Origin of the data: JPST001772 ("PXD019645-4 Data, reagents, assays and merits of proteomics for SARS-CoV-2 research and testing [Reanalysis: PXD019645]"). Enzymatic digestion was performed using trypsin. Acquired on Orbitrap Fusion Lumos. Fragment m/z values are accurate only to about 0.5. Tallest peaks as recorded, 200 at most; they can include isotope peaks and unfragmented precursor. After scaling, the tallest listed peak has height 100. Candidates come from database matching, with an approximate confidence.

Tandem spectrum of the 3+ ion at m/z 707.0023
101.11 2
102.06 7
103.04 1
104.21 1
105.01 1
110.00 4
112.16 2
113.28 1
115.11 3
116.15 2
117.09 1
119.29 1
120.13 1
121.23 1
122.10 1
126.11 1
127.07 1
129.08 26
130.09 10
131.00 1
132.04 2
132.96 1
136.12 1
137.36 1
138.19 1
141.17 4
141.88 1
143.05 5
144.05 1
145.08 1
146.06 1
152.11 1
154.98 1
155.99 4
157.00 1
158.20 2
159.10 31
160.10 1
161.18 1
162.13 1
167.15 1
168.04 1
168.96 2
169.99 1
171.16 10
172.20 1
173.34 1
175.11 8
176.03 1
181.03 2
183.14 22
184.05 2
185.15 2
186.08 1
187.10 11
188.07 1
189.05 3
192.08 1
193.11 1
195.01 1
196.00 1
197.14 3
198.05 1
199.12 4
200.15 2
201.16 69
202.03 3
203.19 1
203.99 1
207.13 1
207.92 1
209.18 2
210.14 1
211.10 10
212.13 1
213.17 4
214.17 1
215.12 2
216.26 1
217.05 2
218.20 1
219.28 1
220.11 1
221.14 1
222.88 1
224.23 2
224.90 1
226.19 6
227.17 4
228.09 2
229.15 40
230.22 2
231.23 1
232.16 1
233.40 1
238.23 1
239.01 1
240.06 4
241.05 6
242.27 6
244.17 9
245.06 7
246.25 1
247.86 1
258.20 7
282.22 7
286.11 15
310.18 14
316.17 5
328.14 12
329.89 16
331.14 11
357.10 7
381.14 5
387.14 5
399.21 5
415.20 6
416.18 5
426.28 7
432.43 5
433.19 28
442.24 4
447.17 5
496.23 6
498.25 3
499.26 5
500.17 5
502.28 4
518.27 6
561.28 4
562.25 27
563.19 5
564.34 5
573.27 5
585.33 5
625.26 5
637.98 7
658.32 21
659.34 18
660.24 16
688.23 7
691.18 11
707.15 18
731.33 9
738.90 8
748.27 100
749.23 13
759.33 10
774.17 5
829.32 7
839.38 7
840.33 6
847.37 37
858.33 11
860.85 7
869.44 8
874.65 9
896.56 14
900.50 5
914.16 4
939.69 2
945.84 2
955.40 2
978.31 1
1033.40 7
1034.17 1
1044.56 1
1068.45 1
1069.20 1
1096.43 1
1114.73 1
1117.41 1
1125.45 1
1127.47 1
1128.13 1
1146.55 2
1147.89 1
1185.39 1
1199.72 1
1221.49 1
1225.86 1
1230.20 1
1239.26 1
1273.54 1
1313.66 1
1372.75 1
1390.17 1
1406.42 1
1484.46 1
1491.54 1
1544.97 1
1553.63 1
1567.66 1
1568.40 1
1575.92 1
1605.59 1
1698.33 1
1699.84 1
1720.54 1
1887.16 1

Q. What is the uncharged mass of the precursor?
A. Using (m/z − 1.00728) × 3, the mass is 2117.985 Da.

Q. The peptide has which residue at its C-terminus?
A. Arginine, i.e. R.

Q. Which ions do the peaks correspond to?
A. 102.06 is a1, 159.10 is Imm-W, 175.11 is y1, 201.16 is a2, 211.10 is b2-H2O, 217.05 is y5^2+, 229.15 is b2, 310.18 is b3-H2O, 328.14 is b3, 381.14 is b4-H2O, 399.21 is b4, 415.20 is y5-H2O, 433.19 is y5, 496.23 is b5-H2O, 562.25 is y6, 563.19 is y6 13C, 625.26 is b6-H2O, 637.98 is y12^2+, 658.32 is y19-H2O^3+ or y19-NH3^3+, 691.18 is y7, 731.33 is y8-NH3, 738.90 is y14^2+, 748.27 is y8, 749.23 is y8 13C, 829.32 is y9-H2O, 847.37 is y9, 860.85 is y16^2+, 896.56 is y17^2+, 945.84 is y18^2+, 955.40 is b9-H2O, 1033.40 is y10

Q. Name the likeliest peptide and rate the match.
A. {"EVVADESDKIWVGEEGSGGR": "99%"}

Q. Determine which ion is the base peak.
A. m/z 748.27 represents y8, namely the last 8 residues (GEEGSGGR), charge 1+.

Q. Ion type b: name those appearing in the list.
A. b2, b3 and b4.

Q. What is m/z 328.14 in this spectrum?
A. m/z 328.14 is labelled b3, which refers to the first 3 residues (EVV), charge 1+.

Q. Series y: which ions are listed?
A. y1, y5, y6, y7, y8, y9, y10, y12, y14, y16, y17 and y18.